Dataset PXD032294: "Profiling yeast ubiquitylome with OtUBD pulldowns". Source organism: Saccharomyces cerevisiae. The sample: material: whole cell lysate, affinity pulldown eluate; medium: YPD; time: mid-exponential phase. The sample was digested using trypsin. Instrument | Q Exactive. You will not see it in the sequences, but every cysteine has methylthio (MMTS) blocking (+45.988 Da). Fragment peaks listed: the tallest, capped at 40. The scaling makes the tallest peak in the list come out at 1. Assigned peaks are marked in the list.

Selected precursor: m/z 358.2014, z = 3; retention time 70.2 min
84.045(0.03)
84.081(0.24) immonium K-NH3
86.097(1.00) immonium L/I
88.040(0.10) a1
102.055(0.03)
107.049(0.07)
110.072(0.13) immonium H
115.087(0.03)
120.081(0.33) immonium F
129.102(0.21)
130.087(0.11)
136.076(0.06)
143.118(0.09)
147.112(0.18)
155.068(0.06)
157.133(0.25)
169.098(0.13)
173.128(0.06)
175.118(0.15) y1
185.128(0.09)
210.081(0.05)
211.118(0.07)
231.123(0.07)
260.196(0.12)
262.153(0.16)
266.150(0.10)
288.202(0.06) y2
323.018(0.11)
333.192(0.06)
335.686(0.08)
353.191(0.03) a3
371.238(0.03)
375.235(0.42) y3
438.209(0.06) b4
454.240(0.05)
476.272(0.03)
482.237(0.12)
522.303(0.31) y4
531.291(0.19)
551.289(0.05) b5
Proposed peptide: DKHGLFSIR [secure, 99%]
Mods: none
Formula: C48H77N15O13
Precursor mass error: -0.1 ppm
Share of listed intensity explained: 52%
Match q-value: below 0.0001
Neutral mass: 1071.582 Da
Order not fixed by the main ion series: D1-G4